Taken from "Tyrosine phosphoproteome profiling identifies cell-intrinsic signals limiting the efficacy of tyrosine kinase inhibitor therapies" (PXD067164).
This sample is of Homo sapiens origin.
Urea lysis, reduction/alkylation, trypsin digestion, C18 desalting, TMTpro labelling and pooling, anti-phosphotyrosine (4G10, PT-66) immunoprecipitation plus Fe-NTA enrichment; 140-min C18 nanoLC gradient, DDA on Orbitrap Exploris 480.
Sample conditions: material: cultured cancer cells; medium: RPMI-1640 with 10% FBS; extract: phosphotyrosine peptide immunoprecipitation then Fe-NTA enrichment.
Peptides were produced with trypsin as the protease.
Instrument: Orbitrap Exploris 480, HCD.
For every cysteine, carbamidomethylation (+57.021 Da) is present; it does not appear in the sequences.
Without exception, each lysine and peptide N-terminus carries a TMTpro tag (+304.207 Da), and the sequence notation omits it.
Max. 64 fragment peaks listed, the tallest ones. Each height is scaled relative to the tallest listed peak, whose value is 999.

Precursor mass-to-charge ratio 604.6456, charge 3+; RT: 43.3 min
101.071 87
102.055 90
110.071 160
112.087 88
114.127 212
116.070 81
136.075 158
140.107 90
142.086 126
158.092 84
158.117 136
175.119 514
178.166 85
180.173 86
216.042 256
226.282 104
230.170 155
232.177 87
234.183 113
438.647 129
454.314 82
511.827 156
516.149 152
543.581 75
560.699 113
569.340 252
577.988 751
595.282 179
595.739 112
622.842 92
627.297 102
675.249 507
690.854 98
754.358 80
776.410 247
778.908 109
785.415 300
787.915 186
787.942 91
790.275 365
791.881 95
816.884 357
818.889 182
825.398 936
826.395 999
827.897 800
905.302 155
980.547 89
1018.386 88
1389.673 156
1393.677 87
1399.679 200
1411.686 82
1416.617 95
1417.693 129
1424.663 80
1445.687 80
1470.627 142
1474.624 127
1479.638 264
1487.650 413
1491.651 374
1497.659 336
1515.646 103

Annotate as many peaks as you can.
y1 at 175.119, y4 at 675.249, y5 at 790.275, y6 at 905.302, y7 at 1018.386, b3(2+) at 454.314, b4(2+) at 511.827, b5(2+) at 569.340, b6(2+) at 690.854, y1-17 at 158.092, immonium Q at 101.071, immonium E at 102.055, immonium R-17 at 112.087, immonium Y at 136.075, immonium Y(ph) at 216.042

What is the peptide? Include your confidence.
GKLDDY[Phospho]QER (near certain, 99%)

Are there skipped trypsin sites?
Missed cleavages: 1; C-terminal to K2.

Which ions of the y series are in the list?
y1, y4, y5, y6 and y7.

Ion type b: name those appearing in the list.
b3, b4, b5 and b6.